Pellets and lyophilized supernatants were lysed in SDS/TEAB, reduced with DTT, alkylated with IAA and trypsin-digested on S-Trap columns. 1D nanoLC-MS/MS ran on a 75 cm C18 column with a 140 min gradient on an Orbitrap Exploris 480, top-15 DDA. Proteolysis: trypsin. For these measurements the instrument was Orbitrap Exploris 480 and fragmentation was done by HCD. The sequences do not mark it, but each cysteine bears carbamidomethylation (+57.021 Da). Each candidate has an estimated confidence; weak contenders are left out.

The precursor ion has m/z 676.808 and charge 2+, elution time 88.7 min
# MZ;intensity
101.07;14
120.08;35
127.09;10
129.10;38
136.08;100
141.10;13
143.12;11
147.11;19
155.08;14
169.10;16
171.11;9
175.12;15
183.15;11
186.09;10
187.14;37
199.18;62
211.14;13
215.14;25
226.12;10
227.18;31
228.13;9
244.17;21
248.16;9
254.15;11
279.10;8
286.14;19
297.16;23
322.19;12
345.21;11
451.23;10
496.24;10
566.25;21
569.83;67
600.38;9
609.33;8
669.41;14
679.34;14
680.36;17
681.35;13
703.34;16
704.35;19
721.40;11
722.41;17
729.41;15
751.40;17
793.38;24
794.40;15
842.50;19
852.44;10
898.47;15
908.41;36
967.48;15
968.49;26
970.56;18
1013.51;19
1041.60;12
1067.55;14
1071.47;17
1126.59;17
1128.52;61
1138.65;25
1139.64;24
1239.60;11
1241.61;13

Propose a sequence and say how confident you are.
[-17.0265]-QAVYDNIDEFR
Confidence: 0.99
Competing matches: none in contention

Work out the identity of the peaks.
{"imm(Q)": 101.07, "imm(F)": 120.08, "imm(Y)": 136.08, "a2": 155.08, "y1": 175.12, "a3": 254.15, "y2": 322.19, "y3": 451.23, "y4": 566.25, "y5": 679.34, "y6": 793.38, "y7": 908.41, "y8": 1071.47}
Probable co-eluting peptide: ITPAQLEAAITPK, 2+, precursor 676.90. Ions: y1 147.11, b2 215.14, y2 244.17, y3 345.21, y6 600.38, y7 729.41, y8 842.50, y9 970.56, y10 1041.60, y11 1138.65